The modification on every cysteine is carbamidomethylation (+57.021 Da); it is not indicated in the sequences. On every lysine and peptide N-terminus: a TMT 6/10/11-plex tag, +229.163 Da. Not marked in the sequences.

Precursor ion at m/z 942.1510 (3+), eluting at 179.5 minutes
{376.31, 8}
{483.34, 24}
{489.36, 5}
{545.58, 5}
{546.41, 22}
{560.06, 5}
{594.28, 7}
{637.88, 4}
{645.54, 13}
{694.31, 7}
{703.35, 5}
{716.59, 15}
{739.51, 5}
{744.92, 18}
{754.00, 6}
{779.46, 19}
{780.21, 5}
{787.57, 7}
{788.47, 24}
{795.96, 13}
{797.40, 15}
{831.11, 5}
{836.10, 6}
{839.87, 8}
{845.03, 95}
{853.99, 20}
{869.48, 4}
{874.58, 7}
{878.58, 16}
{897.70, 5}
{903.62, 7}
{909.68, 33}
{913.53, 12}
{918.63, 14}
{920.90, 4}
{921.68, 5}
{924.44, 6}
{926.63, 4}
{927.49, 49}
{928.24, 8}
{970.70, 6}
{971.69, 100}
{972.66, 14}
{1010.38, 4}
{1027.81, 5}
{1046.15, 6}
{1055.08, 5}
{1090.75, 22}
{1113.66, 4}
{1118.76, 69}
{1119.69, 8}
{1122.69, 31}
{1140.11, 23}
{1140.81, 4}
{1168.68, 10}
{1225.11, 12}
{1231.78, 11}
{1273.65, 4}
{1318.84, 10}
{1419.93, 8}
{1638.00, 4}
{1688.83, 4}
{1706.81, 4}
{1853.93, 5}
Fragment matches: y1 +K 376.31, y2 +L 489.36, y3 +G 546.41, y4 +V 645.54, y5 +A 716.59, y6 +A 787.57, y7 +S 874.58, y8 +P 971.69, y9 +F 1118.76, y9 2+ 560.06, y10 +I 1231.78, y11 +S 1318.84, y12 +T 1419.93, y14 +SM 1638.00, y19 2+ 1122.69, b8 2+ 594.28, b9 2+ +S 637.88, b10 2+ +M 703.35, b11 2+ +T 754.00, b12 2+ +S 797.40, b13 +I 1706.81, b13 2+ 853.99, b14 +F 1853.93, b14 2+ 927.49, b17 2+ +PSA 1055.08, b18 2+ +A 1090.75, b19 2+ +V 1140.11, b20 2+ +G 1168.68, b21 2+ +L 1225.11, y19-H2O 2+ 1113.66, b3-H3PO4 483.34, b8-H3PO4 2+ 545.58, b11-H2O 2+ 744.92, b12-H2O 2+ 788.47, b13-H2O 1688.83, b13-H2O 2+ 845.03, b14-H3PO4 2+ 878.58, b14-H2O 2+ 918.63, b16-H3PO4 2+ 970.70, b17-H2O 2+ 1046.15, a5 779.46, precursor-H3PO4 3+ 909.68, y8 iso1 972.66
Top hit: AVT(ph)PENHESMTSIFPSAAVGLK
How sure: 0.95
Intensity explained: 86%
Taxon: Homo sapiens
Neutral mass: 2823.431 Da

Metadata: Origin (species): Homo sapiens. Experimental condition: run type: fraction series; strain: Jurkat; material: cells; health: T-cell acute lymphoblastic leukemia cell line; time: 4 hours; tmt channels: vehicle (DMSO) x3, ALV1 1 µM, ALV2 1 µM; fraction: 24. Protease used: trypsin. Data were collected with CID fragmentation on Orbitrap Fusion Lumos. Low-resolution MS/MS; allow 0.5 m/z on fragment masses.